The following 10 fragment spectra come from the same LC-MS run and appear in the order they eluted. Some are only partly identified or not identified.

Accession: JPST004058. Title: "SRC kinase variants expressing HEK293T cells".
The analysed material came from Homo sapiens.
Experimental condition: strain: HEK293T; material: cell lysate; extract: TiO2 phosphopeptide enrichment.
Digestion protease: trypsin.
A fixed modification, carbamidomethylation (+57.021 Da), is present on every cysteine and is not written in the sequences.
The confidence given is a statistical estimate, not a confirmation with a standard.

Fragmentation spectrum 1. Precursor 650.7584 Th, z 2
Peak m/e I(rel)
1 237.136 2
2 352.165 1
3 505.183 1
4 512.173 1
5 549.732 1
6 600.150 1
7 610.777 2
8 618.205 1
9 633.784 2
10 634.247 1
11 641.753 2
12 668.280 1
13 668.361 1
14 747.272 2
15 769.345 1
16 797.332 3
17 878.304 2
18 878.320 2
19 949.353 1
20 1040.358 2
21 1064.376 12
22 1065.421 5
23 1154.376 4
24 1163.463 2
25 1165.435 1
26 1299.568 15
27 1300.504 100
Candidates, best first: {"HVDAMNEY[Phospho]NK": 0.99}
Fragment ions:
- 747.272: y5
- 878.304: y6
- 949.353: y7
- 1064.376: y8
- 1163.463: y9
- 237.136: b2
- 352.165: b3
- 668.280: b6
- 797.332: b7
- 1040.358: b8
- 1154.376: b9
- 512.173: b8-NH3++
- 641.753: precursor-H2O++
- 1300.504: precursor

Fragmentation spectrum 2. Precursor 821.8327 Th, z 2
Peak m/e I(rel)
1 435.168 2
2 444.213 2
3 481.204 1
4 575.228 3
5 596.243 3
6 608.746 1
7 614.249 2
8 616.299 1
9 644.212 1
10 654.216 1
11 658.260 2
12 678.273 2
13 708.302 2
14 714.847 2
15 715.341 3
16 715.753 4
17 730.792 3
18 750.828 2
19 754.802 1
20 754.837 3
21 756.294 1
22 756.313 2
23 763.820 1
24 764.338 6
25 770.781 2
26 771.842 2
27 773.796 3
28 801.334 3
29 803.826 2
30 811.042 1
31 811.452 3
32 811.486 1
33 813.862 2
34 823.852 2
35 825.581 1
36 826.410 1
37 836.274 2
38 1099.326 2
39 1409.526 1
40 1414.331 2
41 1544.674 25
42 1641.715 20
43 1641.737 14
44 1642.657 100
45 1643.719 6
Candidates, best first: {"LVS[Phospho]PSRS[Phospho]TSSCSSK": 0.25, "LVS[Phospho]PS[Phospho]RSTSSCSSK": 0.25, "LVS[Phospho]PSRSTSS[Phospho]CSSK": 0.10, "LVS[Phospho]PSRSTS[Phospho]SCSSK": 0.10, "another sequence or form": 0.30}
Localization is not certain.
Fragment ions (best match):
- 481.204: y4
- 756.313: y7
- 715.753: y12++
- 1409.526: b12
- 756.294: y13-H2O++
- 435.168: b7-H2O++
- 1642.657: precursor

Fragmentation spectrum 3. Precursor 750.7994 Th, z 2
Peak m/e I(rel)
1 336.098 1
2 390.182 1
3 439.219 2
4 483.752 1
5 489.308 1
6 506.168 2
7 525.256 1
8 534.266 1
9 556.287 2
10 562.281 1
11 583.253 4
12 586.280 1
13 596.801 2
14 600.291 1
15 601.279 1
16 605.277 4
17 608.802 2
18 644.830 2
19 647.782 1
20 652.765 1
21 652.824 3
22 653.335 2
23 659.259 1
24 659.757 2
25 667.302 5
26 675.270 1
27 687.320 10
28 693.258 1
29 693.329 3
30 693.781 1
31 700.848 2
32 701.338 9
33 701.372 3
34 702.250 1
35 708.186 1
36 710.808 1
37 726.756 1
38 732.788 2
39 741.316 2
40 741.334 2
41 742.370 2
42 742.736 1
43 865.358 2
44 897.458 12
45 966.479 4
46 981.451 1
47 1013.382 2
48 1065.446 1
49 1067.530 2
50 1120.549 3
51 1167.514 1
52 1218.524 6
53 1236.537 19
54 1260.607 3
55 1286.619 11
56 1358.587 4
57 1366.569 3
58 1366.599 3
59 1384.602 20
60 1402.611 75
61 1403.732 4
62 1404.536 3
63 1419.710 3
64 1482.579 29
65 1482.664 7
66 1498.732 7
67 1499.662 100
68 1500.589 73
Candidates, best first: {"S[Phospho]PATS[Phospho]PISSNSHR": 0.80, "S[Phospho]PAT[Phospho]SPISSNSHR": 0.10}
Localization is not certain.
Fragment ions (best match):
- 600.291: y5
- 687.320: y6
- 897.458: y8
- 583.253: y10++
- 1236.537: y11
- 667.302: y12++
- 336.098: b3
- 966.479: y9-H3PO4
- 1067.530: y10-H3PO4
- 534.266: y10-H3PO4++
- 1218.524: y11-H2O
- 506.168: b5-H3PO4
- 1500.589: precursor

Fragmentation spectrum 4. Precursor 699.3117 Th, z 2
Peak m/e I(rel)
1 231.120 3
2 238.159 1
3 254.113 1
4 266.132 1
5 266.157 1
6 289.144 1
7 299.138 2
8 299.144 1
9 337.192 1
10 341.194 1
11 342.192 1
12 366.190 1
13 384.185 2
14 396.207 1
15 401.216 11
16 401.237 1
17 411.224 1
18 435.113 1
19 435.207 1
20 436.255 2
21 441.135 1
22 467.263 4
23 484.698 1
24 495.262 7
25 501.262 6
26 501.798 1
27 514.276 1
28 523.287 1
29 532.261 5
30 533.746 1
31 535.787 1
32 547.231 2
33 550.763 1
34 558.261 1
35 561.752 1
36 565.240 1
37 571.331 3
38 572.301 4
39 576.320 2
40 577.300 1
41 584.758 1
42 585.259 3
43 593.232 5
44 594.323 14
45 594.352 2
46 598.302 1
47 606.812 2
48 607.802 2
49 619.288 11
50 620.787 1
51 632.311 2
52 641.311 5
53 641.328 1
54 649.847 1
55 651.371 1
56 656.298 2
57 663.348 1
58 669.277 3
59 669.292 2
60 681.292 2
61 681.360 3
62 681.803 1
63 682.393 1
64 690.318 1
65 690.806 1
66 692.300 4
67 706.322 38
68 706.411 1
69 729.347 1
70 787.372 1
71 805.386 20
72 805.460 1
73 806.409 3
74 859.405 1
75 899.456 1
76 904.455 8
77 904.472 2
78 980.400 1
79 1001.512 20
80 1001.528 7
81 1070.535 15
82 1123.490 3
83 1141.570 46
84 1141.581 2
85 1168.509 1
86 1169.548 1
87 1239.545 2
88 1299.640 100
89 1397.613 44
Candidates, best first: {"SAAS[Phospho]PVVSSMPER": 0.99}
Fragment ions:
- 401.216: y3
- 532.261: y4
- 619.288: y5
- 706.322: y6
- 805.386: y7
- 904.455: y8
- 1001.512: y9
- 501.262: y9++
- 1168.509: y10
- 584.758: y10++
- 1239.545: y11
- 593.232: b6
- 692.300: b7
- 384.185: y3-NH3
- 787.372: y7-H2O
- 1070.535: y10-H3PO4
- 1141.570: y11-H3PO4
- 606.812: y12-H3PO4++
- 299.138: b4-H3PO4
- 495.262: b6-H3PO4
- 594.323: b7-H3PO4
- 681.360: b8-H3PO4
- 565.240: a6
- 690.806: precursor-NH3++
- 1397.613: precursor

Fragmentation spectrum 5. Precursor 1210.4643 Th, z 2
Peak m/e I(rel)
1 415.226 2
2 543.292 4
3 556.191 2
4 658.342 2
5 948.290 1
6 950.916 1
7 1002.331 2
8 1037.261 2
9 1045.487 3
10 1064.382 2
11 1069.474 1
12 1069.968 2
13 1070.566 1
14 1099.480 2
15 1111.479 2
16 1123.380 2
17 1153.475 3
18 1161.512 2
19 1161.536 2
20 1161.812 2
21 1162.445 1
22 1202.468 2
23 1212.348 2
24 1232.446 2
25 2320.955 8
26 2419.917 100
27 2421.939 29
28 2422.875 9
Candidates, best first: {"CSSSSGGGS[Phospho]SGDEDGLELDGAPGGGK": 0.15, "CSSSS[Phospho]GGGSSGDEDGLELDGAPGGGK": 0.15, "CSSSSGGGSS[Phospho]GDEDGLELDGAPGGGK": 0.15, "another sequence or form": 0.55}
Localization is not certain.
Fragment ions (best match):
- 415.226: y5
- 543.292: y7
- 1070.566: y12
- 950.916: y22-H3PO4++
- 2419.917: precursor

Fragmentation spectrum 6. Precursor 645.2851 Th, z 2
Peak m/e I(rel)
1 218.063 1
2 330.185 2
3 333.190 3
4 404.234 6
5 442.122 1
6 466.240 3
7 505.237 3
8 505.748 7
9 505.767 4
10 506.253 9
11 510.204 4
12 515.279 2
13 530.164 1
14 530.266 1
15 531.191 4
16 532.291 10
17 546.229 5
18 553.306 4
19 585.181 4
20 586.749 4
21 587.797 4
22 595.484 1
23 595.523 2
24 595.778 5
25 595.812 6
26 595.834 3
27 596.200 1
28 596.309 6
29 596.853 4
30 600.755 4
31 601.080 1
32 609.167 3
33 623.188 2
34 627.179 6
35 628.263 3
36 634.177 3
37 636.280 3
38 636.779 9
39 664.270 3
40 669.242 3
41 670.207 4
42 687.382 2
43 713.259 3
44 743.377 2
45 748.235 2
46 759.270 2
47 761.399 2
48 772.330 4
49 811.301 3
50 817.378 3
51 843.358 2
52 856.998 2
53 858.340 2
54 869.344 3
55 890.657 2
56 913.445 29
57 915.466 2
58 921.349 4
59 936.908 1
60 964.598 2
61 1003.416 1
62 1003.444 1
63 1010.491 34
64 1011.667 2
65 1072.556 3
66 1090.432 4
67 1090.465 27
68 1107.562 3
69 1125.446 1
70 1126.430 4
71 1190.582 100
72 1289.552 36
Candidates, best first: {"AQSY[Phospho]DIQAWK": 0.98}
Fragment ions:
- 333.190: y2
- 404.234: y3
- 532.291: y4
- 1003.416: y7
- 1090.465: y8
- 530.164: b4
- 743.377: y6-NH3
- 600.755: y9-H2O++
- 627.179: b5-H2O
- 1125.446: b9-H2O
- 1126.430: b9-NH3
- 636.280: precursor-H2O++
- 636.779: precursor-NH3++
- 1289.552: precursor

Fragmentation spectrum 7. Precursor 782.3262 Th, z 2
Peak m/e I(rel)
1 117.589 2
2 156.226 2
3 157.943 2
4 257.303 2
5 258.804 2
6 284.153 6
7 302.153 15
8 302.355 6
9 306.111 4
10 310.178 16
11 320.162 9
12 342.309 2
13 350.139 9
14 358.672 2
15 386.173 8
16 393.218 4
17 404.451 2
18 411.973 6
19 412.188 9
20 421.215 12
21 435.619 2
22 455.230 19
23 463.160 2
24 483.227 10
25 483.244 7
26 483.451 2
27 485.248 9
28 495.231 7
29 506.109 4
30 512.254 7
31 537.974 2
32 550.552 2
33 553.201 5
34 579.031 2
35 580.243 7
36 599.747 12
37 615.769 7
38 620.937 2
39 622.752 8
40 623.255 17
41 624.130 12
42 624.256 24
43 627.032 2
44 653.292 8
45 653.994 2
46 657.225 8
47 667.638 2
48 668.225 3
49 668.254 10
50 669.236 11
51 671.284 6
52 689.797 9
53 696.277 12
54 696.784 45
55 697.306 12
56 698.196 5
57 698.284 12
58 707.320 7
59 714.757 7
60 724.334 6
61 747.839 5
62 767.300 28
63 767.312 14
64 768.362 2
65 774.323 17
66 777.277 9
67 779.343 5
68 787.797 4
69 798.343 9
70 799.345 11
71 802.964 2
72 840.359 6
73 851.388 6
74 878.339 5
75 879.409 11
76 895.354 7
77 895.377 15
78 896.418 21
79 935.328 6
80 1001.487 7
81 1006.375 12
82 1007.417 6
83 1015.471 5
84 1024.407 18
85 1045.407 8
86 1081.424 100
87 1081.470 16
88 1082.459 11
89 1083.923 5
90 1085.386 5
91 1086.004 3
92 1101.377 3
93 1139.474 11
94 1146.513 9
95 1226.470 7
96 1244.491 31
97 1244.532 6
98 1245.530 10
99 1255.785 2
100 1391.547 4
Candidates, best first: {"ATFYGEQVDY[Phospho]YK": 0.98}
Fragment ions:
- 310.178: y2
- 553.201: y3
- 668.225: y4
- 767.300: y5
- 895.354: y6
- 1024.407: y7
- 1081.424: y8
- 1244.491: y9
- 622.752: y9++
- 1391.547: y10
- 696.277: y10++
- 320.162: b3
- 483.227: b4
- 896.418: b8
- 878.339: y6-NH3
- 1006.375: y7-H2O
- 1226.470: y9-H2O
- 302.153: b3-H2O
- 779.343: b7-H2O
- 455.230: a4
- 412.188: internal TFY

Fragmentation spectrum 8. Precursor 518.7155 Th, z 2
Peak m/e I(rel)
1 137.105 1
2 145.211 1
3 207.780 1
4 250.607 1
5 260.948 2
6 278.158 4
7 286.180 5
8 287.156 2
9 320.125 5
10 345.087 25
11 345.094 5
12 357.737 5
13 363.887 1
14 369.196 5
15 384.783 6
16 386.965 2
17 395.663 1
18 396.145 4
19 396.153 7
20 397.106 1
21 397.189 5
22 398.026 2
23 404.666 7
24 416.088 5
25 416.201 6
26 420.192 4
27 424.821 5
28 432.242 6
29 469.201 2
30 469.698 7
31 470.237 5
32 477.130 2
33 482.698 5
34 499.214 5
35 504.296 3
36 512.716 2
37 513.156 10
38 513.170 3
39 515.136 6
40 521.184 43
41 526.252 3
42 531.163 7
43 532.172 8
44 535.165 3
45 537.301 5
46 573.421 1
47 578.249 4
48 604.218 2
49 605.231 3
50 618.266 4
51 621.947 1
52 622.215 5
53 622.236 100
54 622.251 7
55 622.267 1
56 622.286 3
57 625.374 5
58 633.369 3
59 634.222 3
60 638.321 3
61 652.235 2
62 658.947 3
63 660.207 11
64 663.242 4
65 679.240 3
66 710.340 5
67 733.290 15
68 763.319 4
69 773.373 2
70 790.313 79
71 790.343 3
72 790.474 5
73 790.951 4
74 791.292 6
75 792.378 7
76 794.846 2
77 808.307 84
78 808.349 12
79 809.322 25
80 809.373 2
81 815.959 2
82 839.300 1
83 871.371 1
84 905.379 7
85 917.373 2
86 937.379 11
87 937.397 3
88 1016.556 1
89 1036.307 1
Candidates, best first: {"EVWTY[Phospho]MK": 0.95}
Fragment ions:
- 278.158: y2
- 521.184: y3
- 622.236: y4
- 808.307: y5
- 404.666: y5++
- 604.218: y4-H2O
- 790.313: y5-H2O
- 791.292: y5-NH3
- 395.663: y5-H2O++
- 396.145: y5-NH3++
- 397.189: b3-H2O
- 345.087: internal TY[Phospho]

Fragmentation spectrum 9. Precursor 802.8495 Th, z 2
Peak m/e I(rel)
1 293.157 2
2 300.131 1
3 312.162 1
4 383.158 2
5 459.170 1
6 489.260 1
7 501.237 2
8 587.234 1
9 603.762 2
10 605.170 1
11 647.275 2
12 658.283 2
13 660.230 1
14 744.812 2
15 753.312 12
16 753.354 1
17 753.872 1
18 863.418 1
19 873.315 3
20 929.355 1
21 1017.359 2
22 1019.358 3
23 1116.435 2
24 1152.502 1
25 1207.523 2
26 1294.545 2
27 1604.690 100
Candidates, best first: {"VPDSTY[Phospho]EMIGGLDK": 0.80, "VPDST[Phospho]YEMIGGLDK": 0.05}
Localization is not certain.
Fragment ions (best match):
- 489.260: y5
- 603.762: y10++
- 647.275: y11++
- 753.312: y13++
- 1116.435: b9
- 744.812: y13-NH3++
- 753.872: precursor-H3PO4++
- 1604.690: precursor

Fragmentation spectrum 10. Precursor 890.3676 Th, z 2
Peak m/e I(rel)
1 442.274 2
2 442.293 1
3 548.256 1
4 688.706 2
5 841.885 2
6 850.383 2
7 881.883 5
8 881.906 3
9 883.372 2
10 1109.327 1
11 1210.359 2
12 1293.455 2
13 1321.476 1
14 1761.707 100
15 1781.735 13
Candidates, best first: {"QWY[Phospho]ESHY[Phospho]ALPLGR": 0.35, "QWYES[Phospho]HY[Phospho]ALPLGR": 0.15, "QWY[Phospho]ES[Phospho]HYALPLGR": 0.10, "another sequence or form": 0.40}
Localization is not certain.
Fragment ions (best match):
- 442.274: y4